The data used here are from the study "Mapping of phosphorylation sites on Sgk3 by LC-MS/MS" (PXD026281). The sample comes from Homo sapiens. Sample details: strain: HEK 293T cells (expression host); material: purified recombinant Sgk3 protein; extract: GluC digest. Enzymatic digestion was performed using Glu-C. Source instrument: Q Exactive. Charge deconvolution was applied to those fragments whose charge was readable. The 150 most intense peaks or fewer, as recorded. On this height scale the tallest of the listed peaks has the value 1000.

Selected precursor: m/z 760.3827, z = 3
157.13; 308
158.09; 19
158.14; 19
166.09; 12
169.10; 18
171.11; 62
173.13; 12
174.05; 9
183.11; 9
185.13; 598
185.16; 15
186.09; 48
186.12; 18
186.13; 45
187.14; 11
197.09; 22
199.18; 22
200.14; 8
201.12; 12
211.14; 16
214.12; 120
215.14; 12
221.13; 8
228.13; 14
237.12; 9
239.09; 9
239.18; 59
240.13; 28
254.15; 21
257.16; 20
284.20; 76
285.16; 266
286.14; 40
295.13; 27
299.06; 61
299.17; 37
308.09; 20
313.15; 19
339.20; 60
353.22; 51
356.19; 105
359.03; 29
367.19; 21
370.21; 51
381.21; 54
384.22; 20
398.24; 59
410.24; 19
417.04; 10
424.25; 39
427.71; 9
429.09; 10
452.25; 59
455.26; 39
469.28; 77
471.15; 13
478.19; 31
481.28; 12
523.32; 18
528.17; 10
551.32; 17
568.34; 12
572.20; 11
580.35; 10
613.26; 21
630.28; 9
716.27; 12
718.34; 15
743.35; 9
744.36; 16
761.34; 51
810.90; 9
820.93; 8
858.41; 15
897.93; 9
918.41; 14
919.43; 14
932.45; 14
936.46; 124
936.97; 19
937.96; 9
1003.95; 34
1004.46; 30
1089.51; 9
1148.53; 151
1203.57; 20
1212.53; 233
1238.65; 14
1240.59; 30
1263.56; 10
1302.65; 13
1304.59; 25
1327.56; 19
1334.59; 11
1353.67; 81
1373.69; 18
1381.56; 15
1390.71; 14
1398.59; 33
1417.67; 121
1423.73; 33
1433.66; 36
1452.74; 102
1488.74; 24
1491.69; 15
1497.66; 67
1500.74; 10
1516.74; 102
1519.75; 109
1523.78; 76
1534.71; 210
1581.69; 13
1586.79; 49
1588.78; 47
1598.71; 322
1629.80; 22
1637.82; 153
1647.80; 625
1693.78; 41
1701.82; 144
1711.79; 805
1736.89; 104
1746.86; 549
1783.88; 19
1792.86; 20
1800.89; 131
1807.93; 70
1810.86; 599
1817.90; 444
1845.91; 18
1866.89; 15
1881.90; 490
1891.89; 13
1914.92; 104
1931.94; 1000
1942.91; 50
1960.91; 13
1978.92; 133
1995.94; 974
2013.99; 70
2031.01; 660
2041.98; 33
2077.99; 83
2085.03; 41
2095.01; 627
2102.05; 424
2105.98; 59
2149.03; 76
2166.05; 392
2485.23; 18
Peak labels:
a2 157.13
internal-NA-CO 158.09
a2+i 158.14
internal-AV 171.11
internal-TV-CO 173.13
internal-TV-H2O 183.11
b2 185.13
internal-NA 186.09
internal-VN-CO 186.12
internal-LT-CO 187.14
internal-TV 201.12
internal-VN 214.12
internal-LT 215.14
b3 284.20
internal-AVN 285.16
internal-VAD 286.14
y2 295.13
internal-AVNA 356.19
b4-NH3 381.21
internal-VNAV 384.22
b4 398.24
b5-NH3 452.25
b5 469.28
b6-NH3 551.32
b6 568.34
y7-NH3 919.43
y16-H2O(2+) 932.45
y7 936.46
y9-CH4SO 1148.53
y9 1212.53
y10-CH4SO 1263.56
y10 1327.56
y11-CH4SO 1334.59
y11-NH3 1381.56
y11 1398.59
y12-CH4SO 1433.66
y12 1497.66
y13-CH4SO 1534.71
y13-NH3 1581.69
y13 1598.71
y14-CH4SO 1647.80
y14-H2O 1693.78
y14 1711.79
y15-CH4SO 1746.86
y15-H2O 1792.86
y15 1810.86
y16-CH4SO 1817.90
y16 1881.90
y17-CH4SO 1931.94
y17-NH3 1978.92
y17 1995.94
y18-CH4SO 2031.01
y18-NH3 2077.99
y18 2095.01
y19-CH4SO 2102.05
y19-NH3 2149.03
y19 2166.05
Proposed peptides: {"IAVNAVLTVADM(ox)ERRDVDFE": 0.99}
Calculated mass: 2278.1263 Da | Error: -0.0 ppm | Explained intensity: 78% | Bond coverage: 13 of 19 | From protein: T-complex protein 1 subunit epsilon (CCT5, P48643) | Location: 188-207 | Taxon: Homo sapiens | Measured neutral mass: 2278.126 Da